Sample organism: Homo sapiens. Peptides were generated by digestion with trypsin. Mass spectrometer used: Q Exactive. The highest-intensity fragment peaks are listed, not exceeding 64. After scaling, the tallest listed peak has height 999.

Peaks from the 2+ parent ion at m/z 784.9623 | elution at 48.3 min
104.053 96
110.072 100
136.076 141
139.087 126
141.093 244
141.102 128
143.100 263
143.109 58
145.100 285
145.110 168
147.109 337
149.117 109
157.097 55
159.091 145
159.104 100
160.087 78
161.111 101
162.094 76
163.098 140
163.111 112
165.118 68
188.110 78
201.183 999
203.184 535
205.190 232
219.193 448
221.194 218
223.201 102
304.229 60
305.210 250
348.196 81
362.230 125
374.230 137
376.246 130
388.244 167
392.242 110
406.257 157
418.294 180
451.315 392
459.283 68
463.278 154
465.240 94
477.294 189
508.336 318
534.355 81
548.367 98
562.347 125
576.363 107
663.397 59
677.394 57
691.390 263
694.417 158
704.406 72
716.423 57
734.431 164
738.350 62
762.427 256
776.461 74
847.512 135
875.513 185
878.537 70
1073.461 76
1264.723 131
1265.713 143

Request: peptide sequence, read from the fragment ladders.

Precursor neutral mass is 1567.910 Da (m/z 784.9623, charge state 2+).

Series: y; read from: C-terminus; start: water plus a proton (19.018):
y1 451.315: +432.297 = K(+304.21)
y2 508.336: +57.021 = G
y3 694.417: +186.081 = W
y5 878.537: +184.120 = tentatively A + L/I, order unknown
From the last y ion to the intact peptide (MH+): 690.38 = an unread stretch

b ladder (N-terminus first), start = proton (1.007):
b1 406.257: +405.250 = T with the terminal +304.21
b2 477.294: +71.037 = A
b3 576.363: +99.069 = V
b4 691.390: +115.027 = perhaps D
b5 762.427: +71.037 = A
b6 875.513: +113.086 = L/I
Remaining mass between the last b ion and MH+ - H2O: 675.39 = an unread stretch

Together the steps give [+304.2054]-TAV{115.027}ALWGK[+304.2054], with each open stretch written as its mass. Each L may be isoleucine.

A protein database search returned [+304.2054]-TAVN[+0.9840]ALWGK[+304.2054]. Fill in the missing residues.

115.027: N[+0.9840], 115.027 by calculation
Its calculated mass is 1567.918 Da, and the precursor gives 1567.910.

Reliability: 0.99
Peak labels: 159.091 immonium W | 305.210 whole tag | 406.257 b1 | 451.315 y1 | 459.283 b2-H2O | 477.294 b2 | 508.336 y2 | 548.367 a3 | 576.363 b3 | 663.397 a4 | 677.394 y3-NH3 | 691.390 b4 | 694.417 y3 | 734.431 a5 | 762.427 b5 | 847.512 a6 | 875.513 b6 | 878.537 y5